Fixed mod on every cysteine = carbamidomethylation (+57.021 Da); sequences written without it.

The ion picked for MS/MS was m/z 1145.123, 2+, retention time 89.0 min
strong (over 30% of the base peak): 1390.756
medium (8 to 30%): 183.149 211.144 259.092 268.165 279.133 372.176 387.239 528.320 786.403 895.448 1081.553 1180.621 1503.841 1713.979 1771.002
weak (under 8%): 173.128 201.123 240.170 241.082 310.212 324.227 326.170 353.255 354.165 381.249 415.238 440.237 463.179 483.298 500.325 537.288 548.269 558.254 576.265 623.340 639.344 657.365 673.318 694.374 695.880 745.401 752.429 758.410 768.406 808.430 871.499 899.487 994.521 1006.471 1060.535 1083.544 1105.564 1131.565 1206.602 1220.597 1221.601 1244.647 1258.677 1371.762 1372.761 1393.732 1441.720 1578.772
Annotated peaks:
m/z 623.340: y_5
m/z 694.374: y_6
m/z 895.448: y_8
m/z 994.521: y_9
m/z 1081.553: y_10
m/z 1180.621: y_11
m/z 1390.756: y_13
m/z 695.880: y_13++
m/z 1503.841: y_14
m/z 752.429: y_14++
m/z 1713.979: y_16
m/z 1771.002: y_17
m/z 259.092: b_2
m/z 372.176: b_3
m/z 576.265: b_5
m/z 673.318: b_6
m/z 786.403: b_7
m/z 899.487: b_8
m/z 241.082: b_2-H2O
m/z 354.165: b_3-H2O
m/z 558.254: b_5-H2O
m/z 548.269: a_5
m/z 758.410: a_7
m/z 183.149: internal-PI-CO
m/z 211.144: internal-PI
m/z 268.165: internal-GPI
m/z 310.212: internal-PIV
m/z 324.227: internal-PIL
m/z 381.249: internal-GPIL
Rank 1: EEIFGPILPIVSVSNAYEAIK, firm, 99%
Modified residues: none
Chemical formula: C107H169N23O32
Calculated mass: 2288.2304 Da
Intensity explained: 66%
Cleavages seen: 13 of 20
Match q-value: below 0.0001
From protein: Aldehyde dehydrogenase domain-containing protein (100113596, A0A7M7QFQ1)
Observed mass: 2288.231 Da
Order taken from the database: P9-I10, S14-N15, Y17-K21

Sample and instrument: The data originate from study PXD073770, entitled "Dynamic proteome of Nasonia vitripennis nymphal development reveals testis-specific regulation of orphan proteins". Sample source (organism): Nasonia vitripennis. Digested with trypsin. Recorded on Q Exactive HF.